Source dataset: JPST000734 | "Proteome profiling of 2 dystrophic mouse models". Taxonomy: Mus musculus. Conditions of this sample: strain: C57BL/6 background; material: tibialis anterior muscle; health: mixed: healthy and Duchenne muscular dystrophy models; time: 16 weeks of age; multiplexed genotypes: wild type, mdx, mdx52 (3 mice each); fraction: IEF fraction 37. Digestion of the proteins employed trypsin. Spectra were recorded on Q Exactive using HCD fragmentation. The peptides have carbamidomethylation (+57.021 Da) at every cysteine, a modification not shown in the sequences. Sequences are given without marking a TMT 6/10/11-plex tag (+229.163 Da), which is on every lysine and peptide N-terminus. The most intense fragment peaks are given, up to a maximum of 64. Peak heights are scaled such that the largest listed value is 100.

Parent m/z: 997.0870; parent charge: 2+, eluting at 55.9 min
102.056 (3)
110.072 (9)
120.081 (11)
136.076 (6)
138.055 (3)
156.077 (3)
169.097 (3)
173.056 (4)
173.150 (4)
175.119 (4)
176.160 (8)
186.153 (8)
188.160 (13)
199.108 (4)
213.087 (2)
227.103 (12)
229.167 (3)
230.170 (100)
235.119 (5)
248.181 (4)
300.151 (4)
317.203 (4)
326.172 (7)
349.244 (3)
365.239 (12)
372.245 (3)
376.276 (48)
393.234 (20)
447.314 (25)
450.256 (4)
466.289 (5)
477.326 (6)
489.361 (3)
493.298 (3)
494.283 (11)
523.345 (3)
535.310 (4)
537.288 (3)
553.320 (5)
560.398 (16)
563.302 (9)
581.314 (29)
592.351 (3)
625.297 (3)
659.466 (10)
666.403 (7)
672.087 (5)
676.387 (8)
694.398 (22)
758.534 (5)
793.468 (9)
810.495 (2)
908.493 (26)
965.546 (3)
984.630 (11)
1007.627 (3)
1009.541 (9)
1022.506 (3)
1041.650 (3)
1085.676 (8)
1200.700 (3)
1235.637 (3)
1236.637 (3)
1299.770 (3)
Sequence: YTSIVDTPEVVLAK, 99%
Mods: only the fixed ones; Formula: C86[13C]8H155N17[15N]2O27; Monoisotopic mass: 1992.1549 Da; Protein's organism: Mus musculus; Observed mass: 1992.159 Da; Residues the ladder does not order: P8-E9
Fragment ions: E immonium at 102.056, Y immonium at 136.076, internal-TP at 199.108, internal-PE at 227.103, intact tag at 230.170, internal-PEV at 326.172, a1 at 365.239, y1 at 376.276, b1 at 393.234, y2 at 447.314, a2 at 466.289, b2 at 494.283, a3 at 553.320, y3 at 560.398, b3-18 at 563.302, b3 at 581.314, y4 at 659.466, a4 at 666.403, b4-18 at 676.387, b4 at 694.398, y5 at 758.534, b5 at 793.468, b6 at 908.493, y7 at 984.630, b7 at 1009.541, y8 at 1085.676, y9 at 1200.700, b9 at 1235.637, b9 M+1 at 1236.637, y10 at 1299.770